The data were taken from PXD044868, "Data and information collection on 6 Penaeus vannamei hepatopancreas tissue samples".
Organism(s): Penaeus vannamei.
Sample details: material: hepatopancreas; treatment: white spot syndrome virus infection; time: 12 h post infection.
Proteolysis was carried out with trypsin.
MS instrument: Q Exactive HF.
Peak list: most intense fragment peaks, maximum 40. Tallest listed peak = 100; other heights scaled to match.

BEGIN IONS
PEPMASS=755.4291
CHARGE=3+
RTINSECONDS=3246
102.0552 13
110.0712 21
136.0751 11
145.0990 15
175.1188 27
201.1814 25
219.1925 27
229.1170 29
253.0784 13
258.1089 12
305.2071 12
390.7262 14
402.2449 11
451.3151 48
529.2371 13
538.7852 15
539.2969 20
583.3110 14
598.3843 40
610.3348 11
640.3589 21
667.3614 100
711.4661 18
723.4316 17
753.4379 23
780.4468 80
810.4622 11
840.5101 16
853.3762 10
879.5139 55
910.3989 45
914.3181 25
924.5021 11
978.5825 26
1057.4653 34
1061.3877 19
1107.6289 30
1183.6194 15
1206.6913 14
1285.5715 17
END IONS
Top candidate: (itraq8)-STFIGNSTAIQELFK(itraq8) - very high, 99%
Elemental formula: C89[13C]14H166N24[15N]2O30 | Theoretical neutral mass: 2263.2674 Da | Precursor error: -0.8 ppm | Share of listed intensity explained: 22% | Bond coverage: 9 of 14 | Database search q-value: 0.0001 | Order not shown by the fragments: S1-F3, S7-A9, I10-Q11
Fragment annotation: y1 = 451.3151, y2 = 598.3843, y3 = 711.4661, y4 = 840.5101, b3 = 640.3589, b4 = 753.4379, b5 = 810.4622, b6 = 924.5021, b9 = 1183.6194, imm. E = 102.0552